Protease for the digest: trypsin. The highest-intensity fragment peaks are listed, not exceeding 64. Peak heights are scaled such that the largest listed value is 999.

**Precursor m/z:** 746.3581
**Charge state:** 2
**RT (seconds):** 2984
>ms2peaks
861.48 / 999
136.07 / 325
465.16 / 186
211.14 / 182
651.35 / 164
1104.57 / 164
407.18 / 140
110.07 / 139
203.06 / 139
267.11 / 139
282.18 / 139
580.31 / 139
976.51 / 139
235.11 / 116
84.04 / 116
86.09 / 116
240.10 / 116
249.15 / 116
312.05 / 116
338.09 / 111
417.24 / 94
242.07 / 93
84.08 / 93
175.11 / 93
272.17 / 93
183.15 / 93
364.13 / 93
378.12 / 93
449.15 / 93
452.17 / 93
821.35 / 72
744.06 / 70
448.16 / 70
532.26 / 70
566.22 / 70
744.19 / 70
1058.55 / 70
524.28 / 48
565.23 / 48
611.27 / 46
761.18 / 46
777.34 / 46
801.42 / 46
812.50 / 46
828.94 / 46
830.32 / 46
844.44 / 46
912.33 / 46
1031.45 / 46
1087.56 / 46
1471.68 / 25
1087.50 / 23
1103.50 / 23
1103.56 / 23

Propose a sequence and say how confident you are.
DSGQQDPLAYLER (almost certain)

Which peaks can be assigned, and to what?
- 86.09: imm. L/I
- 175.11: y1
- 203.06: b2
- 242.07: b3-H2O
- 282.18: int. PLA
- 417.24: y3
- 580.31: y4
- 651.35: y5
- 844.44: y7-NH3
- 861.48: y7
- 976.51: y8
- 1087.56: y9-NH3
- 1104.57: y9

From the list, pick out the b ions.
b2.

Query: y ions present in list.
y1, y3, y4, y5, y7, y8 and y9.

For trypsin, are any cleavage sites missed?
None were missed.

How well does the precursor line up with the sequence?
Calculated m/z: 746.3573; error: +1.0 ppm.